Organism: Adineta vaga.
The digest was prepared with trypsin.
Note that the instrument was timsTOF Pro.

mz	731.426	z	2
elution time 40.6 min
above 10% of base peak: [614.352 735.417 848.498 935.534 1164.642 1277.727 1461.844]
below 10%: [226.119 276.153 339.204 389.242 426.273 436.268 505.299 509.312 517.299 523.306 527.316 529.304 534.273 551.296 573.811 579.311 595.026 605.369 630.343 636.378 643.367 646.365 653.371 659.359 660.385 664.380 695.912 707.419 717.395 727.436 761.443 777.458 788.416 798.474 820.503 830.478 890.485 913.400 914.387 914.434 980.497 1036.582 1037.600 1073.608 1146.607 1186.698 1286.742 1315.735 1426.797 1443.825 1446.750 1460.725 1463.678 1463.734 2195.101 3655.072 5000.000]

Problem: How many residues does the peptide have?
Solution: A total of 13 residues.

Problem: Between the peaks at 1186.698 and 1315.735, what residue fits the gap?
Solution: The separation is 129.037, consistent with glutamate (E) at residue mass 129.043.

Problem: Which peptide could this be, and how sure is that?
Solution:
1) AILQTHAIPQIEK	99%

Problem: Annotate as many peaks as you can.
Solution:
y2 276.153
y3 389.242
y4 517.299
y5 614.352
y6 727.436
y7 798.474
y8 935.534
y9 1036.582
y10 1164.642
y11 1277.727
y12 2+ 695.912
b4 426.273
b5 527.316
b6 664.380
b7 735.417
b8 848.498
b10 1073.608
b11 1186.698
b12 1315.735
b5-H2O 509.312
b6-H2O 646.365
a7 707.419
a8 820.503
p 1461.844
int(PQ) 226.119
int(IPQ) 339.204

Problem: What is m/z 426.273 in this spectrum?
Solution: The ion at m/z 426.273 is b4, corresponding to the first 4 residues (AILQ), charge 1+.

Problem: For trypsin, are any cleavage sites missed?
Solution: No.

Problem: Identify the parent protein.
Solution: Dynein heavy chain 1, axonemal (EDS130_LOCUS5585, A0A813TSS1, Adineta ricciae), residues 677 to 689 (other genes whose proteins hold it: 1).